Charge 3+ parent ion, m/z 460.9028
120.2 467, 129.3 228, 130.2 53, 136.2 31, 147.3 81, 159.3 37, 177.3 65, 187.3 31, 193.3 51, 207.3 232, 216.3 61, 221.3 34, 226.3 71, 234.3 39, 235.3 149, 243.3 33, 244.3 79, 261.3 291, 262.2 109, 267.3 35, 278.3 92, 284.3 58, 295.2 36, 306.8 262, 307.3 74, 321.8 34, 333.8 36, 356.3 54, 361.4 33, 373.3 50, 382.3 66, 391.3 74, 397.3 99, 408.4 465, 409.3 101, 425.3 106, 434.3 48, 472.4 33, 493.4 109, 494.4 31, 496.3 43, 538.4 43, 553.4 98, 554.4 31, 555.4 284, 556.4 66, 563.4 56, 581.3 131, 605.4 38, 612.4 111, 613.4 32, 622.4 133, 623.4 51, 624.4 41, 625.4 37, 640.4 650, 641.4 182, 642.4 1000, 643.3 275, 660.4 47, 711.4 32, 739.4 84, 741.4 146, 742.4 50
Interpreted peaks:
y1: 147.3
y2: 261.3
y3: 408.4
y4: 555.4
y4 2+: 278.3
y5: 642.4
y6: 741.4
b2: 216.3
b5: 493.4
b6: 640.4
b7: 739.4
y1-H2O: 129.3
y2-H2O: 243.3
y3-NH3: 391.3
y4-NH3: 538.4
b6-H2O: 622.4
F immonium: 120.2
Y immonium: 136.2
y3 13C: 409.3
b5 13C: 494.4
y4 13C: 556.4
b6 13C: 641.4
y5 13C: 643.3
y6 13C: 742.4
ID: SKGYGFVSFFNK (confidence 99%)
Mods: none; Molecular formula: C67H93N15O17; Error: -0.6 ppm; Species: Homo sapiens; Observed mass: 1379.687 Da

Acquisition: Sample organism: Homo sapiens. Digestion of the proteins employed trypsin. The spectra come from Orbitrap Fusion Lumos, and fragmentation was by HCD. Fragment masses are of low resolution, good to about 0.5 m/z.